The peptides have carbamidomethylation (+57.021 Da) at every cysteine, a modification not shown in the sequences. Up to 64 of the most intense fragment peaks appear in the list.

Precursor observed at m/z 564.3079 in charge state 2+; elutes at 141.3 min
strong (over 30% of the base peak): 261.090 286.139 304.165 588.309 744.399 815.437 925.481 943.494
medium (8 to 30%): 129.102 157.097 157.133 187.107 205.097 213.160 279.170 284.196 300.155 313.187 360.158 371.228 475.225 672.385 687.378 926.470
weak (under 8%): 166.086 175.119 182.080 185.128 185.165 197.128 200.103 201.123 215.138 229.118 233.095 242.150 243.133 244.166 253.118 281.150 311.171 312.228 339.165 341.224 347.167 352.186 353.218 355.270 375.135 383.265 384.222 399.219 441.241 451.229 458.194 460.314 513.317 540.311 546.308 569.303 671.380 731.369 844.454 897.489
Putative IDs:
1) ALQAGVIQGDR	90%
PTMs: none
Intensity explained: 57%
Bond coverage: 8 of 10
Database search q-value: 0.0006
Precursor neutral mass: 1126.601 Da
Order not shown by the fragments: A1-L2, G9-D10
Ion assignments: GV-CO internal at 129.10, GV internal at 157.10, a2 at 157.13, y1 at 175.12, b2 at 185.13, VI-CO internal at 185.17, QA internal at 200.10, VI internal at 213.16, LQ internal at 242.15, b3 at 313.19, y3 at 347.17, b4 at 384.22, y8-H2O++ at 399.22, b5 at 441.24, y4-NH3 at 458.19, y4 at 475.23, b6 at 540.31, y5 at 588.31, y6 at 687.38, y7 at 744.40, y8 at 815.44, y9-H2O at 925.48, y9-NH3 at 926.47, y9 at 943.49

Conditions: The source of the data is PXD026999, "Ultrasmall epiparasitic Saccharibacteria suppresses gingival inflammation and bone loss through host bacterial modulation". Sample organism: Schaalia odontolytica. Conditions of this sample: material: cell wall; medium: brain heart infusion (BHI) broth; time: 24 h growth; extract: mutanolysin-released cell wall proteins. Digestion enzyme: trypsin. The instrument in this experiment was Orbitrap Fusion.